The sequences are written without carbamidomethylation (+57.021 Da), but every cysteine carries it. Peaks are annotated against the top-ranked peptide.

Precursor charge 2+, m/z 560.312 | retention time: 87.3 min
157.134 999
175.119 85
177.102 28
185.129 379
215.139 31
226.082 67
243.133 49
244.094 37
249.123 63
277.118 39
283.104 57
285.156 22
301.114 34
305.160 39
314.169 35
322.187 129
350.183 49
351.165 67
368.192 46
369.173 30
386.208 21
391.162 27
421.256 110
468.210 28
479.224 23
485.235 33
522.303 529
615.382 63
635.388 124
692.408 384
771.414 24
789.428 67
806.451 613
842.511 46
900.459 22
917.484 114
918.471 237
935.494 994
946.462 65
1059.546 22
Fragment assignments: 175.119: y1, 322.187: y2, 421.256: y3, 522.303: y4, 635.388: y5, 692.408: y6, 806.451: y7, 935.494: y8, 185.129: b2, 314.169: b3, 485.235: b5, 305.160: y2-NH3, 789.428: y7-NH3, 917.484: y8-H2O, 918.471: y8-NH3, 468.210: b5-NH3, 157.134: a2, 215.139: int(IT), 226.082: int(EN-H2O), 243.133: int(IE), 244.094: int(EN), 283.104: int(ENG-H2O), 285.156: int(NGI), 301.114: int(ENG)
Matches:
1) AIENGITVFR - 99%
Chemical formula: C50H82N14O15 | Backbone bonds with an ion: 8 of 9 | From protein: Pyruvate carboxylase subunit B (ENJ61_02655, A0A7C5L272) | Species: Aquifex aeolicus | Measured neutral mass: 1118.609 Da | Residues whose order the peaks leave open: A1-I2

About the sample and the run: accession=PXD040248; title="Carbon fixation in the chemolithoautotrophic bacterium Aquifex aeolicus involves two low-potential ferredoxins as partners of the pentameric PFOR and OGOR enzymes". The sample derives from Aquifex aeolicus. The sample: strain: VF5; material: cells; medium: SME mineral medium with H2/CO2 and thiosulfate; time: late exponential phase; extract: soluble fraction. The sample was digested using trypsin. Acquired on Q Exactive with HCD.